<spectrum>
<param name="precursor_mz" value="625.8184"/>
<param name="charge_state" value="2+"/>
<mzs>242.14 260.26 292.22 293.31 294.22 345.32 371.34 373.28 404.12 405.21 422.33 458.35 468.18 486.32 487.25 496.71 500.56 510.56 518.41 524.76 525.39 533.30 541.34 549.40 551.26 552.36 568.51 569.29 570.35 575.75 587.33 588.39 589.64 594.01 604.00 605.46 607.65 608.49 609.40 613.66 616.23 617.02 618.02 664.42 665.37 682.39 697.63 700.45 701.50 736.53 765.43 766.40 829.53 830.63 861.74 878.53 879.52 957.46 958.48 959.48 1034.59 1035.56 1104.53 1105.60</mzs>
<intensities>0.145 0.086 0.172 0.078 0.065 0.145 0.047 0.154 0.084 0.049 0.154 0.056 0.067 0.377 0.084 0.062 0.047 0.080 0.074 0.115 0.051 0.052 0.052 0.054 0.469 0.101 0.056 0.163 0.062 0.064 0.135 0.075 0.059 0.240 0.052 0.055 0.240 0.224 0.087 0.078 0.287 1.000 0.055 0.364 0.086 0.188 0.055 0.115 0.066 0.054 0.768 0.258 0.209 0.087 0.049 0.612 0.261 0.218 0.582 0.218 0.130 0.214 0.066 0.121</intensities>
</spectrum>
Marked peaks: 294.22 = y2 | 422.33 = y3 | 551.26 = y4 | 664.42 = y5 | 765.43 = y6 | 878.53 = y7 | 524.76 = y9^2 | 568.51 = y10^2 | 260.26 = b3 | 373.28 = b4 | 486.32 = b5 | 587.33 = b6 | 700.45 = b7 | 829.53 = b8 | 957.46 = b9 | 1104.53 = b10 | 533.30 = y4-H2O | 242.14 = b3-H2O | 569.29 = b6-H2O | 682.39 = b7-H2O | 345.32 = a4 | 458.35 = a5 | 617.02 = p-H2O^2 | 487.25 = b5 isotope | 552.36 = y4 isotope | 665.37 = y5 isotope | 701.50 = b7 isotope | 766.40 = y6 isotope | 830.63 = b8 isotope | 879.52 = y7 isotope
Possible sequences: {"DSGLLTLEQM[+15.9949]K": 0.99}
Mods: oxidation on M10 | Calculated mass: 1249.6224 Da | Precursor mass error: -0.1 ppm | Neutral mass: 1249.622 Da

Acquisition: The study covers Bathymodiolus thermophilus and Bathymodiolus azoricus. Sample details: material: gill tissue. The proteins underwent trypsin digestion. Fragment tolerance: 0.5 m/z.